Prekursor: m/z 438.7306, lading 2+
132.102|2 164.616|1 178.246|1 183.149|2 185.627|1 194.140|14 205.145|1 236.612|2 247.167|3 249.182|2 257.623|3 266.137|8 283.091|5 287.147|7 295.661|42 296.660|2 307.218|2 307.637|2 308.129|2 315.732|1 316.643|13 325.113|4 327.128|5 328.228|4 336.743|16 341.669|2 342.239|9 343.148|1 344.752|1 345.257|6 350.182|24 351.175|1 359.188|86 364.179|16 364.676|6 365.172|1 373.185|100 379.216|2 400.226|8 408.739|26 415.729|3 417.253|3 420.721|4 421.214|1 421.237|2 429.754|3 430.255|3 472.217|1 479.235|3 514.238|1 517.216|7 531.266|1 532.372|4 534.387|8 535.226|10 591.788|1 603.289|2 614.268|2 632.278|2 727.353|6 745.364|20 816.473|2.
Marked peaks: [(132.102, "y1+ +L"), (342.239, "y3+ +PI"), (535.226, "b5+"), (632.278, "b6+ +P"), (316.643, "b6++"), (745.364, "b7+ +I"), (373.185, "b7++"), (517.216, "b5-H2O+"), (614.268, "b6-H2O+"), (307.637, "b6-H2O++"), (308.129, "b6-NH3++"), (727.353, "b7-H2O+"), (364.179, "b7-H2O++")]
Suggested sequence: EHGPNPIL (0.70)
Measured neutral mass: 875.447 Da

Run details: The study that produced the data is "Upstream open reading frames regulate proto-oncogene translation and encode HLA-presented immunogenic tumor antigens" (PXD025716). Sample: Homo sapiens. Recorded for this sample: material: CD34-enriched hematopoietic progenitor cells from mobilized blood; clinical group: benign (no hematological malignancy); extract: HLA class I peptides (W6/32 immunoaffinity); method: nano-LC-MS/MS, Orbitrap Fusion Lumos, CID, positive. Data were acquired on peptides that had not been treated with a protease. The fragmentation method was CID.